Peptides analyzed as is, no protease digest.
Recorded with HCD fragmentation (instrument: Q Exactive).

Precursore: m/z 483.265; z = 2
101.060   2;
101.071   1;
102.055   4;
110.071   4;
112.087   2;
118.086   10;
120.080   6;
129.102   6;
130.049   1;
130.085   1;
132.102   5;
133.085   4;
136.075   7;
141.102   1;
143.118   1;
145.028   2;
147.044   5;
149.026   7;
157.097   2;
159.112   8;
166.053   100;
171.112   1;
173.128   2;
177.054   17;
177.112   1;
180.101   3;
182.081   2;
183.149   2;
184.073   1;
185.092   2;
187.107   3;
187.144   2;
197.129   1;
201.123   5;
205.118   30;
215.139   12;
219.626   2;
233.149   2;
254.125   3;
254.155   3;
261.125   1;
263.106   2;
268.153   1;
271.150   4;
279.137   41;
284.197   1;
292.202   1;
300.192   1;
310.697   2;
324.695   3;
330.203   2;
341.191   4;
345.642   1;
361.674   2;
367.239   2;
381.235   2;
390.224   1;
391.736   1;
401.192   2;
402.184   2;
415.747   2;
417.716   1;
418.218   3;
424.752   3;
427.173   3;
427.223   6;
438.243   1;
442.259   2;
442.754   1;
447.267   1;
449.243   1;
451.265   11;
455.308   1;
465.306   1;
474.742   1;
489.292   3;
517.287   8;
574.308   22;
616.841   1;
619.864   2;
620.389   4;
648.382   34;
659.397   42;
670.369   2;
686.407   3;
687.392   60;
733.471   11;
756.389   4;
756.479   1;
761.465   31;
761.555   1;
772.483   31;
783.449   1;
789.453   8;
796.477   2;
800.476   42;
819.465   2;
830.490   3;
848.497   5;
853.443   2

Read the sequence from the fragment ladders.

From precursor m/z 483.265 and charge 2+, the neutral mass comes to 964.515 Da.

Stepping through the y ions from the C-terminus, beginning from water plus a proton (19.018):
y1 166.053: +147.035 = M(+15.99)
y2 279.137: +113.084 = L/I
y4 449.243: +170.106 = a gap that could be A + V, or G + L/I
End of the y ladder to MH+: 516.28 = residues left unassigned

b ladder (N-terminus first), start = proton (1.007):
b2 271.150: +270.143 = a gap that could be N + R
b3 418.218: +147.068 = F
b4 517.287: +99.069 = V
b5 574.308: +57.021 = G
b6 687.392: +113.084 = L/I
b7 800.476: +113.084 = L/I
Delta mass, final b ion to full peptide (MH+ minus water): 147.04 = M(+15.99)

The steps fix <270.143>FVGLLM(ox), where a mass stands for residues that they leave open. Any L could be I.

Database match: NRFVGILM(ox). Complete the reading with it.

- NR: calculated 270.144, observed 270.143
Calculated mass 964.516 Da; observed 964.515 Da.

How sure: near certain, 99%
Fragment ions:
102.055: y1-CH4SO
112.087: imm. R-NH3
120.080: imm. F
129.102: VG-CO internal
143.118: GI-CO internal
157.097: VG internal
166.053: y1
171.112: GI internal
215.139: y2-CH4SO
254.125: b2-NH3
261.125: y2-H2O
271.150: b2
279.137: y2
284.197: GIL internal
390.224: a3
391.736: b7-H2O 2+
401.192: b3-NH3
418.218: b3
449.243: y4
451.265: prec-CH4SO 2+
489.292: a4
517.287: b4
574.308: b5
659.397: a6
670.369: b6-NH3
687.392: b6
772.483: a7
783.449: b7-NH3
800.476: b7